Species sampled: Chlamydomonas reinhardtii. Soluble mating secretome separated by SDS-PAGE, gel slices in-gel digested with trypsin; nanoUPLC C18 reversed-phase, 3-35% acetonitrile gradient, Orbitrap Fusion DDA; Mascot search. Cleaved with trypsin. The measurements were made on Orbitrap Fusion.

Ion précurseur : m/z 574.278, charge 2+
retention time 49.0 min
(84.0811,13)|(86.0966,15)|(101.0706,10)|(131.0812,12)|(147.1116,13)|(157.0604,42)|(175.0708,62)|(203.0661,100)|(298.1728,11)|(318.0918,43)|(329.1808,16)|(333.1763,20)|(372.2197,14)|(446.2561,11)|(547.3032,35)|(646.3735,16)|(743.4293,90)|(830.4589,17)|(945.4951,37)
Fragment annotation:
147.1116  y1 +K
333.1763  y3 +AD
446.2561  y4 +I
547.3032  y5 +T
646.3735  y6 +V
743.4293  y7 +P
372.2197  y7(2+)
830.4589  y8 +S
945.4951  y9 +D
203.0661  b2 +SD
318.0918  b3 +D
175.0708  a2
298.1728  PVT internal
84.0811  K-NH3 immonium
86.0966  L/I immonium
Best hit: SDDSPVTIADK (confidence 99%)
Modifications: none
Chemical formula: C47H78N12O21
Calculated monoisotopic mass: 1146.5404 Da
Bond coverage: 8 of 10
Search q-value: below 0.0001
From protein: histidinol-phosphatase (CHLRE_17g723550v5, A8J6J4)
Protein positions: 73-83
Protein's organism: Chlamydomonas reinhardtii
Order not shown by the fragments: S1-D2, A9-D10